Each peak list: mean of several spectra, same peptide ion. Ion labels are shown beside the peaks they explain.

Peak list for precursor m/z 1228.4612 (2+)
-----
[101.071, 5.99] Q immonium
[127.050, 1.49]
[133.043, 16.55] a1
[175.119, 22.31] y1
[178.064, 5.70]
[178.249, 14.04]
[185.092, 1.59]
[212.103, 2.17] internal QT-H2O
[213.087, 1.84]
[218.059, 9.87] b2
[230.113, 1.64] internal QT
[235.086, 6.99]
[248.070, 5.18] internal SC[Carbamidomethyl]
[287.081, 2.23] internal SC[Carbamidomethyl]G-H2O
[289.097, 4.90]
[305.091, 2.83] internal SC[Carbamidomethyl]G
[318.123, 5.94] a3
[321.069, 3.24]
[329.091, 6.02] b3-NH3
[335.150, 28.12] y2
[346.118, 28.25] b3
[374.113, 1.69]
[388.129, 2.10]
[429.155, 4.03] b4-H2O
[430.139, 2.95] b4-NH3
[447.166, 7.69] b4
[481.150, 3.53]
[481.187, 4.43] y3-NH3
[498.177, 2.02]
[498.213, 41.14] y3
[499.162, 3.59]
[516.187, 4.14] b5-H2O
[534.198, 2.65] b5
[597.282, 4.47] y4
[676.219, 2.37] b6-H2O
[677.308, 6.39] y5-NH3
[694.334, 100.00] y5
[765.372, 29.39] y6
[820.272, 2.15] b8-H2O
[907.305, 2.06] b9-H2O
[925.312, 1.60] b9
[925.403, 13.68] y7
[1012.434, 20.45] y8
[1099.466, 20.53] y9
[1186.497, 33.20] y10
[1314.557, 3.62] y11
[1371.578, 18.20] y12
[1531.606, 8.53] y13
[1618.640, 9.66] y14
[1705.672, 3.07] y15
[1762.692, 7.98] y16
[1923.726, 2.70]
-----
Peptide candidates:
- C[Carbamidomethyl]GQTSC[Carbamidomethyl]GSSC[Carbamidomethyl]GQSSSC[Carbamidomethyl]APVYC[Carbamidomethyl]R - very strong
Modified residues: carbamidomethylation on C1, carbamidomethylation on C6, carbamidomethylation on C10, carbamidomethylation on C16 and carbamidomethylation on C21 | Formula: C91H146N32O38S5 | Theoretical neutral mass: 2454.9079 Da | Intensity explained: 90% | Order not fixed by the main ion series: C1-G2

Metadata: The sample was taken from Homo sapiens. Fragmentation | HCD.